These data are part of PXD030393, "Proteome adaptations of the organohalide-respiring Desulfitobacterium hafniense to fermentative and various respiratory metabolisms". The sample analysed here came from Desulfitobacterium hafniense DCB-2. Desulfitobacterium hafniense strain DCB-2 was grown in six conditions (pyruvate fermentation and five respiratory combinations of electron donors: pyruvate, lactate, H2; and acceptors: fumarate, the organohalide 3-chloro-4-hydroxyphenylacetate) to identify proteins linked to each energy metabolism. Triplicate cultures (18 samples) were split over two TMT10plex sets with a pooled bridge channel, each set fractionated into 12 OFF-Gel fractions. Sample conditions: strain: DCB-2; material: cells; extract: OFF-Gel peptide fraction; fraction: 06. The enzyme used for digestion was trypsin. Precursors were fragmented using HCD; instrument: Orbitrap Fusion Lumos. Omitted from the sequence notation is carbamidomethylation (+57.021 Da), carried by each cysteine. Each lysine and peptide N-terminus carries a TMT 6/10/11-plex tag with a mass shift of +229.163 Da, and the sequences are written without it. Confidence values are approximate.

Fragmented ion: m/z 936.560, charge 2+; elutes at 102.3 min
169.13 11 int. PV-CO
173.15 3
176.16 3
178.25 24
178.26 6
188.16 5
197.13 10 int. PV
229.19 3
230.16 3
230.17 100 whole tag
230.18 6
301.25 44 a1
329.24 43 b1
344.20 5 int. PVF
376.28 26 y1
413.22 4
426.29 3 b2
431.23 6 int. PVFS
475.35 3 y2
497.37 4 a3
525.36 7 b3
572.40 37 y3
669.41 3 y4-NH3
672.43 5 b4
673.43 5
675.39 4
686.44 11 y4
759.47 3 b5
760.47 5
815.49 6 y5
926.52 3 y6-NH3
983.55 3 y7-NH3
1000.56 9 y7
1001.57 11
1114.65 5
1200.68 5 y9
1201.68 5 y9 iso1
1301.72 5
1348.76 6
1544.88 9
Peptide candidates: {"VPVFSLGQENPVK": 0.99}
Mods: only the fixed ones
Share of listed intensity explained: 77%
Taxon: Desulfitobacterium hafniense
Neutral mass: 1871.105 Da